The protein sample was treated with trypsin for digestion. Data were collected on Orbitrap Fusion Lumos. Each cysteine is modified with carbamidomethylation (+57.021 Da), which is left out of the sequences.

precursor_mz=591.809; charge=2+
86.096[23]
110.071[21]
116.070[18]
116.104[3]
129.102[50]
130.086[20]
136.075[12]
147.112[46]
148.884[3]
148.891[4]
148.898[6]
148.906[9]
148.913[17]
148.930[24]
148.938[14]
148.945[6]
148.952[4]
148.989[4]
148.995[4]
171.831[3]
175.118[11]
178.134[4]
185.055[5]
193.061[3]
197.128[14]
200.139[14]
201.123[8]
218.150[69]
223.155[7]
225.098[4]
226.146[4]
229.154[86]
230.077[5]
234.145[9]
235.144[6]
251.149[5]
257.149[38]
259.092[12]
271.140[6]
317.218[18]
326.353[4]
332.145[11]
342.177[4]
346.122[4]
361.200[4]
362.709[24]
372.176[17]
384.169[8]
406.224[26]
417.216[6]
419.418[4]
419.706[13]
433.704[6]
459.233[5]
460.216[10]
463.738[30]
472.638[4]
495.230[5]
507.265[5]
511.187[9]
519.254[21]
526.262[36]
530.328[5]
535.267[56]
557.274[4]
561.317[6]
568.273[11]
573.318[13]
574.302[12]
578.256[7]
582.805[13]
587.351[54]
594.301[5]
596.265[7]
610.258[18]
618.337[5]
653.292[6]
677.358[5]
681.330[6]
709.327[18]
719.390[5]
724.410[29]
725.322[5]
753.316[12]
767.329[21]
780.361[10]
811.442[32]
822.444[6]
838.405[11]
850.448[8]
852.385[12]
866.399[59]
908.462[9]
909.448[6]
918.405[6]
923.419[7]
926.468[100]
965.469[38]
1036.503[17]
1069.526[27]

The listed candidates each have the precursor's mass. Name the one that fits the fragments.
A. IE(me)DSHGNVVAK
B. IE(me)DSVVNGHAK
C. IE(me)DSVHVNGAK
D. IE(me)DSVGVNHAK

IE(me)DSHGNVVAK, option A.

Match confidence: very likely
Ion assignments: 926.468 = y9, 229.154 = a2, 218.150 = y2, 866.399 = b8, 535.267 = y10^2+, 587.351 = y6, 129.102 = y1-18, 147.112 = y1, 257.149 = b2, 965.469 = b9, 526.262 = y10-18^2+, 811.442 = y8, 463.738 = y9^2+, 724.410 = y7, 1069.526 = y10, 406.224 = y8^2+, 362.709 = y7^2+, 86.096 = imm(L/I), 767.329 = b7, 110.071 = imm(H), 130.086 = y1-17, 317.218 = y3, 372.176 = b3, 1036.503 = b10, 200.139 = y2-18, 582.805 = precursor-18^2+, 259.092 = int(E(me)D), 838.405 = a8, 568.273 = a5, 908.462 = y9-18, 201.123 = y2-17, 384.169 = b7^2+, 578.256 = b5-18, 596.265 = b5, 433.704 = b8^2+, 653.292 = b6, 909.448 = y9-17, 271.140 = int(GNV), 530.328 = y5, 225.098 = int(SH), 346.122 = int(E(me)DS)